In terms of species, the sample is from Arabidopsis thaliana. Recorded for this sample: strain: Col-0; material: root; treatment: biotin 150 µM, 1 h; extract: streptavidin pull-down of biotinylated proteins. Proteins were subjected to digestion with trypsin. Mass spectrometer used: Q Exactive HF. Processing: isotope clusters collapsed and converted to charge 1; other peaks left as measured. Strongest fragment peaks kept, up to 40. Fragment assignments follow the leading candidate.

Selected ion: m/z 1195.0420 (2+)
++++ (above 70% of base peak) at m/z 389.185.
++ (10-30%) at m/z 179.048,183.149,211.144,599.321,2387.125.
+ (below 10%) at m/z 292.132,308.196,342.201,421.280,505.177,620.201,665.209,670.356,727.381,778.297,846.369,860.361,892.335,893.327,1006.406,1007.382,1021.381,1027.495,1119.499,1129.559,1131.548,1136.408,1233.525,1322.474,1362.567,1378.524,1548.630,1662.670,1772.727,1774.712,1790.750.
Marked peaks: 179.048: y1 +C[Carbamidomethyl], 292.132: y2 +I, 389.185: y3 +P, 599.321: y5 +PI, 670.356: y6 +A, 727.381: y7 +G, 1027.495: y9 +WN, 342.201: b3 +IID, 846.369: b7, 1006.406: b8 +C[Carbamidomethyl], 1119.499: b9 +L, 1233.525: b10 +N, 1362.567: b11 +E, 1548.630: b12 +W, 1662.670: b13 +N, 1790.750: b15 +GA, 1772.727: b15-H2O, 183.149: int. PI-CO, 211.144: int. PI, 308.196: int. PIP, 421.280: int. PIPI, 505.177: int. PMM[Oxidation]E, 665.209: int. PMM[Oxidation]EC[Carbamidomethyl]
Proposed peptides:
1) IIDPMM[Oxidation]EC[Carbamidomethyl]LNEWNGAPIPIC[Carbamidomethyl] (low)
2) IIDPM[Oxidation]MEC[Carbamidomethyl]LNEWNGAPIPIC[Carbamidomethyl] (low)
The site of the modification is ambiguous.